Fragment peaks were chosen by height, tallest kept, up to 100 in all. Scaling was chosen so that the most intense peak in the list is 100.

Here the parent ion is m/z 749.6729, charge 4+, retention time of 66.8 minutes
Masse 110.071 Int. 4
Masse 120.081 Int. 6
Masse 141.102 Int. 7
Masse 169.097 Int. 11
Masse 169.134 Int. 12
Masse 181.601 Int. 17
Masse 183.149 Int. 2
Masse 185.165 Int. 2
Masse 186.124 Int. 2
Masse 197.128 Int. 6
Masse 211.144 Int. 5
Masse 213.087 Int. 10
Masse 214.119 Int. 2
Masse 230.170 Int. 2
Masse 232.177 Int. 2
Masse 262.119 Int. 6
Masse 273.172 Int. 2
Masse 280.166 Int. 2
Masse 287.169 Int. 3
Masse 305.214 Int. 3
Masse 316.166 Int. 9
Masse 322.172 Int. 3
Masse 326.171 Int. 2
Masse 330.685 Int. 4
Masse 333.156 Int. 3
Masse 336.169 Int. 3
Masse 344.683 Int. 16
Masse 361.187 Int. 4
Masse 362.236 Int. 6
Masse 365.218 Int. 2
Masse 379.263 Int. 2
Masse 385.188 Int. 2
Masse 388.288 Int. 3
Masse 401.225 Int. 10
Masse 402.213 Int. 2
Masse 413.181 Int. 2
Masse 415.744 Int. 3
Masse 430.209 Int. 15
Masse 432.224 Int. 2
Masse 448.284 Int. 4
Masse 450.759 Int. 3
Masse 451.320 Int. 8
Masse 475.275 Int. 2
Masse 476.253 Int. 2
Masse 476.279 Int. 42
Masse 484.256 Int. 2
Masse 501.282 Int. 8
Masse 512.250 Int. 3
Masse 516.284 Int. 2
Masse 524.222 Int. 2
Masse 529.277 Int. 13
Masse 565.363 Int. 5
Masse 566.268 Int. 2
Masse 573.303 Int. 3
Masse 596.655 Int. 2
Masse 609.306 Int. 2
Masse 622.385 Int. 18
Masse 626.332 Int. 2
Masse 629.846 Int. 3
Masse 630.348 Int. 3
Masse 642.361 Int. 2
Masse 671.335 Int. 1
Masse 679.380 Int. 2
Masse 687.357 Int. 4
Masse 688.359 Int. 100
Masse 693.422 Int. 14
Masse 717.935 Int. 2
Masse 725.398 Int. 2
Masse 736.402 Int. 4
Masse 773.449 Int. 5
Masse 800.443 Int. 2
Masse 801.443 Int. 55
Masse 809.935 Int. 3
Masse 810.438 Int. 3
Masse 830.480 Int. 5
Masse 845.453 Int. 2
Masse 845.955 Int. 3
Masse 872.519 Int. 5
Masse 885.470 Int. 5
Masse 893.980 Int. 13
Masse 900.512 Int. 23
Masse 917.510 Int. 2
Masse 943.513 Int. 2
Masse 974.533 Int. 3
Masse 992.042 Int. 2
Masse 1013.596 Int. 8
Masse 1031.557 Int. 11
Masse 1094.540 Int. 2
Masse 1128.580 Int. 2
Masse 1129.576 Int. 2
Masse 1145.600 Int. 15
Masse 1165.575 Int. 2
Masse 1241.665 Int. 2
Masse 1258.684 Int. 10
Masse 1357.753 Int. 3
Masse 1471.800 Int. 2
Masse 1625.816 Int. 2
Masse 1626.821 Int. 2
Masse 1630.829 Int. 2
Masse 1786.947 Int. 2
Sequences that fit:
1. (tmtpro)-GNPDLVLPVPAFNVINGGSHAGNK(tmtpro): 99%
Modifications: a TMTpro tag on the N-terminus and a TMTpro tag on K24; Chemical formula: C122[13C]14H217N33[15N]4O38; Share of listed intensity explained: 82%; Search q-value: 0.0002; Organism: Mus musculus; Measured neutral mass: 2994.662 Da; Termini: one end was not made by the enzyme
Labelled peaks:
ion	m/z
Imm-H	110.071
Imm-F	120.081
internal PA-CO	141.102
internal PA	169.097
internal PV-CO	169.134
internal LP-CO	183.149
internal NV-CO	186.124
internal PV	197.128
internal LP	211.144
internal PD	213.087
internal NV	214.119
internal FN	262.119
intact tag	305.214
internal PAF	316.166
internal PDL	326.171
internal AFN	333.156
internal FNV	361.187
b_1	362.236
internal PVPA	365.218
y_5++	415.744
internal PAFN	430.209
internal AFNV	432.224
a_2	448.284
y_1	451.320
b_2	476.279
y_8++	516.284
internal PAFNV	529.277
y_2	565.363
y_9++	573.303
y_3	622.385
internal PVPAFN	626.332
y_10++	629.846
y_10++ iso1	630.348
internal PAFNVI	642.361
b_4-NH3	671.335
y_11++	679.380
b_4	688.359
y_4	693.422
y_12++	736.402
a_5	773.449
b_5	801.443
y_13++	809.935
y_13++ iso1	810.438
y_5	830.480
y_14++	845.453
y_14++ iso1	845.955
a_6	872.519
y_15-NH3++	885.470
y_15++	893.980
b_6	900.512
y_6	917.510
y_16++	943.513
y_7	974.533
y_17++	992.042
b_7	1013.596
y_8	1031.557
y_9-NH3	1128.580
y_9-NH3 iso1	1129.576
y_9	1145.600
y_10-NH3	1241.665
y_10	1258.684
y_11	1357.753
y_12	1471.800
y_15	1786.947

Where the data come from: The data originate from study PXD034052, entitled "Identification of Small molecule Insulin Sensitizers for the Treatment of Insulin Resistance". Organism(s): Mus musculus. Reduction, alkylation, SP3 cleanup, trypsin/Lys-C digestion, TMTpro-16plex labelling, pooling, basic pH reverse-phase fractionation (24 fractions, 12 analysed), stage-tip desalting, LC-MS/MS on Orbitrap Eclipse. The sample: multiplex: pooled TMTpro-16plex channels of mixed experimental conditions. The peptides result from digestion with trypsin. Measured on Orbitrap Eclipse (HCD).